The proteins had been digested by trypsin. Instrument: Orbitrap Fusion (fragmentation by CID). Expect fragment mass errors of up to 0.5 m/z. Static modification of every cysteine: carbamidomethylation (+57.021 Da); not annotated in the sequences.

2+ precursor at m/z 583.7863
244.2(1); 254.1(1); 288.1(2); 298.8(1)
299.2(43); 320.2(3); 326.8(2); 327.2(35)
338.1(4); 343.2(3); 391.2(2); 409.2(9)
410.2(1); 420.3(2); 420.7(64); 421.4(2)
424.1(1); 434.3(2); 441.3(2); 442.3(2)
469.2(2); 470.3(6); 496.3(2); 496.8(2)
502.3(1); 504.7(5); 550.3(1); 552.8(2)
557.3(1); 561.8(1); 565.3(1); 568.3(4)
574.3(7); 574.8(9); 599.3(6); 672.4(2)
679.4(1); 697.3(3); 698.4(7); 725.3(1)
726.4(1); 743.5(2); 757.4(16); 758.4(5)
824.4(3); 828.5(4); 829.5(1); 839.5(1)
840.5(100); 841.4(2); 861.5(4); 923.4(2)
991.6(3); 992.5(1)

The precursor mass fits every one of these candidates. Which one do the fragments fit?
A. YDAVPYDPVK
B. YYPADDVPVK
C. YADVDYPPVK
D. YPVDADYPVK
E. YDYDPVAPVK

Answer: B
Compare the matched b and y ions: 4 for A, 12 for B, 4 for C, 3 for D and 6 for E.

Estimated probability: 0.99
Fragment assignments:
y8	840.5
y8++	420.7
a2	299.2
b2	327.2
parent-H2O++	574.8
a6	697.3
y3	343.2
b7	824.4
y4	442.3
y8 M+1	841.4